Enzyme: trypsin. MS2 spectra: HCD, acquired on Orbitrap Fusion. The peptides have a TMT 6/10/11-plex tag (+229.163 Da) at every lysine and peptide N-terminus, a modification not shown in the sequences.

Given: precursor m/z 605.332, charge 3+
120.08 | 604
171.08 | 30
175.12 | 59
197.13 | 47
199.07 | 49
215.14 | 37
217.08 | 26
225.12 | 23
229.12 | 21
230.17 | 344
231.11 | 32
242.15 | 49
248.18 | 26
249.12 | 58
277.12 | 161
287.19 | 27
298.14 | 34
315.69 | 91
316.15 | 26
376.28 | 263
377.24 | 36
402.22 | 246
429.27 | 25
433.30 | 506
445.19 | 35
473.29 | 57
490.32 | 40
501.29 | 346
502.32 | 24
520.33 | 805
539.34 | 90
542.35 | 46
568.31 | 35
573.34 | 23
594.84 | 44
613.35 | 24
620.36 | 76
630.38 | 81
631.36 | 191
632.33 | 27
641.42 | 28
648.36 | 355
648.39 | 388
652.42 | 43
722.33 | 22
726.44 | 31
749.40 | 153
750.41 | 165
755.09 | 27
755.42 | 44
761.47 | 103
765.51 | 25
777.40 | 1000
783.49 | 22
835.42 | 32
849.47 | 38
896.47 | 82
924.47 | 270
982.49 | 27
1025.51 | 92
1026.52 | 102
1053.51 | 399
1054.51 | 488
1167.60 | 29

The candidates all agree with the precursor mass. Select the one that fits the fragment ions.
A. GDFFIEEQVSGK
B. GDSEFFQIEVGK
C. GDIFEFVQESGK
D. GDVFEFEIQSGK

Which one? D, GDVFEFEIQSGK. Count of matched b and y ions: 5 for A, 4 for B, 5 for C and 12 for D.

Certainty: 99%
Explained peaks: y1 +K (376.28); y2 +G (433.30); y3 +S (520.33); y4 +Q (648.39); y5 +I (761.47); b1 +G (287.19); b2 +D (402.22); b3 +V (501.29); b4 +F (648.36); b5 +E (777.40); b6 +F (924.47); b7 +E (1053.51); y3-H2O (502.32); y4-H2O (630.38); y4-NH3 (631.36); y4-H2O²⁺ (315.69); a3 (473.29); a4 (620.36); a5 (749.40); a6 (896.47); a7 (1025.51); internal IQ (242.15); internal FE-CO (249.12); internal FE (277.12); imm F (120.08); tag ion (230.17); a7 13C (1026.52); b7 13C (1054.51)